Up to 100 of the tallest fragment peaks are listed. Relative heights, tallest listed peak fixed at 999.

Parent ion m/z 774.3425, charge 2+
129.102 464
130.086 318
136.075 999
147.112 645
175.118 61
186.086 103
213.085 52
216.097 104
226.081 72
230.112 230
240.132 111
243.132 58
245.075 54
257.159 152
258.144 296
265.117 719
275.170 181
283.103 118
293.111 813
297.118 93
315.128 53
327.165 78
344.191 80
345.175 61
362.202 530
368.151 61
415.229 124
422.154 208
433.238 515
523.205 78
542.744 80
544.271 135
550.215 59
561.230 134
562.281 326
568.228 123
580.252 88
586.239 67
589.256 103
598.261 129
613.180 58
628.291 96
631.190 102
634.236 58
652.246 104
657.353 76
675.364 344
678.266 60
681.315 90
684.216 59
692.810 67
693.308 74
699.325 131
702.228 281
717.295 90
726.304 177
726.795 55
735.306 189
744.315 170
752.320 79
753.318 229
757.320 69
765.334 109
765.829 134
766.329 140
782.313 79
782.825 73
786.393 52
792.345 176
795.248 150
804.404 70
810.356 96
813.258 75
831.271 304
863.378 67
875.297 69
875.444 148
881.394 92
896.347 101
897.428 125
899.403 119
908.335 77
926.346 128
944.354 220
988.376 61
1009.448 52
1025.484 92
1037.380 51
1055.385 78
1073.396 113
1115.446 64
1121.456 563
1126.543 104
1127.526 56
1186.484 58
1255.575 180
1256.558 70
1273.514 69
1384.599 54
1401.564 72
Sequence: YEETQAELEASQK + a sodium ion in place of a proton (+21.982 Da) (site open), highly likely, 90%
Protein match: Myosin-4 (Myh4, Q5SX39) | Observed mass: 1546.670 Da
Fragment matches: y1-18 129.102 | y1-17 130.086 | imm(Y) 136.075 | y1 147.112 | internal SQ 216.097 | internal TQ 230.112 | internal LE 243.132 | y2-18 257.159 | y2-17 258.144 | a2 265.117 | y2 275.170 | b2 293.111 | y3-18 344.191 | y3-17 345.175 | y3 362.202 | y4-18 415.229 | b3 422.154 | y4 433.238 | b4 523.205 | y5-18 544.271 | y5 562.281 | y11(2+) 628.291 | b5-17 634.236 | y6-18 657.353 | y6 675.364 | y12(2+) 692.810 | y12(2+)+i 693.308 | p-18(2+) 765.334 | p-17(2+) 765.829 | p-17(2+)+i 766.329 | y8 897.428 | y9 1025.484 | b9 1115.446 | b10 1186.484 | y11 1255.575 | b11 1273.514 | b12 1401.564

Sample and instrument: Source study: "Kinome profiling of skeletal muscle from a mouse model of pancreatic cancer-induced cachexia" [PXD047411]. The sample originates from Mus musculus. The sample: strain: C57BL/6J; material: quadriceps muscle; extract: multiplexed kinase inhibitor bead enrichment. The sample was digested using trypsin. Run on Q Exactive HF, fragmented with HCD.